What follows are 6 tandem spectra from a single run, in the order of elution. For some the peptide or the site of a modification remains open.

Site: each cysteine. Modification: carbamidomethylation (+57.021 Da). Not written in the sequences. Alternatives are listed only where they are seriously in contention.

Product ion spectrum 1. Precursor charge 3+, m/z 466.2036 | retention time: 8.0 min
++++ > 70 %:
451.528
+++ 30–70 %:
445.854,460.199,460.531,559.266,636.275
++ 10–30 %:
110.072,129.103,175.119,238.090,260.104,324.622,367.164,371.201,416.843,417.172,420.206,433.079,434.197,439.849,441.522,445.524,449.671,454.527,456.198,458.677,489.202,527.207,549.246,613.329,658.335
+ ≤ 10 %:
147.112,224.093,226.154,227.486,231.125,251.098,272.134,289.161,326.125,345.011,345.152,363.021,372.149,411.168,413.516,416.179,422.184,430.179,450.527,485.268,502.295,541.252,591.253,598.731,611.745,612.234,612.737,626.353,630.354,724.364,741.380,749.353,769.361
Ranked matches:
1. NTKHEISEMNR with a calcium ion in place of two protons (+37.947 Da) (unlocalised), good
Precursor neutral mass: 1395.589 Da
Fragment ions:
110.072 → immonium H
175.119 → y1
272.134 → y2-NH3
289.161 → y2
324.622 → b5 2+
420.206 → y3
449.671 → y7-H2O 2+
458.677 → y7 2+
460.199 → parent-H2O 3+
460.531 → parent-NH3 3+
489.202 → b8 2+
527.207 → y8 2+
549.246 → y4
591.253 → y9 2+
611.745 → b10 2+
636.275 → y5
749.353 → y6

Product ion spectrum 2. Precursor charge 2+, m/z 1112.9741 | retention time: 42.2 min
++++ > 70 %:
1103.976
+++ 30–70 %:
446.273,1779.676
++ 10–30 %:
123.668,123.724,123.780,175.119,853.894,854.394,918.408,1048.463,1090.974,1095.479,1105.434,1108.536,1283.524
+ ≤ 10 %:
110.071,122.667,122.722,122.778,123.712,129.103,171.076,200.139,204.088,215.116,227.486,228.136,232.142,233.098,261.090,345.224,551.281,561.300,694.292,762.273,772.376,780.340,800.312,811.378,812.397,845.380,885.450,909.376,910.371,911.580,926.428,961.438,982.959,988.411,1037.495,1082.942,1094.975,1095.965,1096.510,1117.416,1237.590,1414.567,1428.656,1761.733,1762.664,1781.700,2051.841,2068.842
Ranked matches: unidentified
Precursor neutral mass: 2223.934 Da

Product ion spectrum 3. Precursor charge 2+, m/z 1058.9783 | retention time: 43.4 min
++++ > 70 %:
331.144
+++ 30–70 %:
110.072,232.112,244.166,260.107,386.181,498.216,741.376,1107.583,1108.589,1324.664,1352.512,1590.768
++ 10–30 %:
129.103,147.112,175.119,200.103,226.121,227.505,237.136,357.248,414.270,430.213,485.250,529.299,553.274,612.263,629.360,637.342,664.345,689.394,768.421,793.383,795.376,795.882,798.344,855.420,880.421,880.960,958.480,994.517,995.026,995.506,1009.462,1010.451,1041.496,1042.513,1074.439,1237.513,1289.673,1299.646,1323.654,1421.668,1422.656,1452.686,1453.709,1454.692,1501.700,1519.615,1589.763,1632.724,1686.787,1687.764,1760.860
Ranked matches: none found
Precursor neutral mass: 2115.942 Da

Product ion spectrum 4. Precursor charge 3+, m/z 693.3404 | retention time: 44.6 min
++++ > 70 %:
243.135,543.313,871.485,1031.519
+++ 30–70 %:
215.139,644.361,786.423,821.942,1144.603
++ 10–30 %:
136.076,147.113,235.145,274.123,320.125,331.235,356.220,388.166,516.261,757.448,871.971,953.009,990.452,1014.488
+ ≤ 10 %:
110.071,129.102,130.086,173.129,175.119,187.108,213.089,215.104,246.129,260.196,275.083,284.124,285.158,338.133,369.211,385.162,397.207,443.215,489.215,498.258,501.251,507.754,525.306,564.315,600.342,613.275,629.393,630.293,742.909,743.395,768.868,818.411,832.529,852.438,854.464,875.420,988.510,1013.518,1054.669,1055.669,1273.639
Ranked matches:
1. VDIDVPDVDVHGPDWHLK, carrying a sodium ion in place of a proton (+21.982 Da) at an undetermined site, tentative
Precursor neutral mass: 2076.999 Da
Fragment ions:
110.071 → immonium H
129.102 → y1-H2O
130.086 → y1-NH3
147.113 → y1
187.108 → a2
215.104 → b2
260.196 → y2
443.215 → b4
768.868 → y13 2+
818.411 → y14 2+
852.438 → y7
875.420 → b8
990.452 → b9

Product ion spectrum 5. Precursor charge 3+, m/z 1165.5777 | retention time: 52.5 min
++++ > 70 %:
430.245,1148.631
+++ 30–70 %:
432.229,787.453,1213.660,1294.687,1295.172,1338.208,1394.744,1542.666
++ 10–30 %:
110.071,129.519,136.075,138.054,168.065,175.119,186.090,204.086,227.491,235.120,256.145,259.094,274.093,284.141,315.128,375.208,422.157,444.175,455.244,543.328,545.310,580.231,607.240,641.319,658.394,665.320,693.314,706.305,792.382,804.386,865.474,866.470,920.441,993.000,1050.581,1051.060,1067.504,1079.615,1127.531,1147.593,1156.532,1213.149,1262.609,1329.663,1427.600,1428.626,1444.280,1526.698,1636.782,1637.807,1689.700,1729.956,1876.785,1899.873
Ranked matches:
1. GQEEYVLSYEPVNQQEVNYTRPVIILGPMK with an M+1 precursor, tentative
Precursor neutral mass: 3493.711 Da (M+1 peak)
Fragment ions:
136.075 → immonium Y
186.090 → b2
315.128 → b3
375.208 → y3
422.157 → internal-EEY
432.229 → y4
444.175 → b4
545.310 → y5
607.240 → b5
658.394 → y6
706.305 → b6
865.474 → y15 2+
1050.581 → y18 2+
1148.631 → y20 2+
1213.149 → y21 2+
1213.660 → y21 2+ isotope
1294.687 → y22 2+
1329.663 → y23-NH3 2+
1338.208 → y23 2+
1394.744 → y24 2+
1444.280 → y25 2+
1729.956 → y15

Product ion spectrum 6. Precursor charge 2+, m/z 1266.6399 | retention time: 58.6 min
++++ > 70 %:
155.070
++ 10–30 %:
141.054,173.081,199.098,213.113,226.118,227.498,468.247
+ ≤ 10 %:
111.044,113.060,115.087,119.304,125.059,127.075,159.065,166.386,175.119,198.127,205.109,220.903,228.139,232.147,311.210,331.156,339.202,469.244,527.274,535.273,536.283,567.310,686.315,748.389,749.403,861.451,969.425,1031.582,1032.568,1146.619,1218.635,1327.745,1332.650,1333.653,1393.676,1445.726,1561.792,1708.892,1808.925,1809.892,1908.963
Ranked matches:
1. GVPQIEVTFDIDAN[+0.9840]GILSVTATDR, tentative
Precursor neutral mass: 2531.265 Da
Fragment ions:
175.119 → y1
1032.568 → y10
1218.635 → y12
1333.653 → y13
1561.792 → y15
1809.892 → y17
1908.963 → y18

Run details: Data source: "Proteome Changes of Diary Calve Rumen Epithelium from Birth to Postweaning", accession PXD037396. Sample source (organism): Bos taurus. The study follows how the rumen epithelium of dairy calves changes in protein make-up from birth to after weaning. Male Holstein calves were sampled at day 0, 30, 60 and 90 of age, five per age. Their rumen epithelium was profiled by label-free shotgun proteomics. Protease: trypsin. MS/MS on Q Exactive HF, fragmentation by HCD.